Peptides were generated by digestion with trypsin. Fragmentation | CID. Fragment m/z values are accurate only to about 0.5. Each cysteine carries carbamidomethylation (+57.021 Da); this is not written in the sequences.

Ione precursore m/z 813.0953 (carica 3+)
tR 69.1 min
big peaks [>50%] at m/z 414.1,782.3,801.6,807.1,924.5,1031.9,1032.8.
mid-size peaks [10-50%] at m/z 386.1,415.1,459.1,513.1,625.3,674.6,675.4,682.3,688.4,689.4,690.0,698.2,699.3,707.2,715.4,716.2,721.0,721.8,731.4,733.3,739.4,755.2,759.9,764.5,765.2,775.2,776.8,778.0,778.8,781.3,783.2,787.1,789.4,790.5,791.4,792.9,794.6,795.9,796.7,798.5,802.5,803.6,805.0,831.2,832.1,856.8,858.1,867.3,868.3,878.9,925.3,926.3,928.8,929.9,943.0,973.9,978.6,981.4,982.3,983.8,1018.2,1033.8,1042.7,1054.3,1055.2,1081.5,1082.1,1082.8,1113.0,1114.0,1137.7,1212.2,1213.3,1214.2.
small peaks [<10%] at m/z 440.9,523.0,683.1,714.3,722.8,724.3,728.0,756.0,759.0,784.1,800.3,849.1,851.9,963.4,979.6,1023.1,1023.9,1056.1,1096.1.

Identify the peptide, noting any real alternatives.
QFVTNDAVTIVNELEIQHPAAK
Estimated probability: 0.99
Other contenders: none found

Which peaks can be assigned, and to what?
386.1 y_4 | 625.3 y_11^2 | 688.4 y_19^3 or b_6-NH3 | 721.8 y_20^3 | 731.4 y_13^2 | 764.5 y_7 | 782.3 y_14^2 | 807.1 parent-H2O^3 | 867.3 y_16^2 | 924.5 y_17^2 | 981.4 y_18^2 | 1031.9 y_19^2 | 1081.5 y_20^2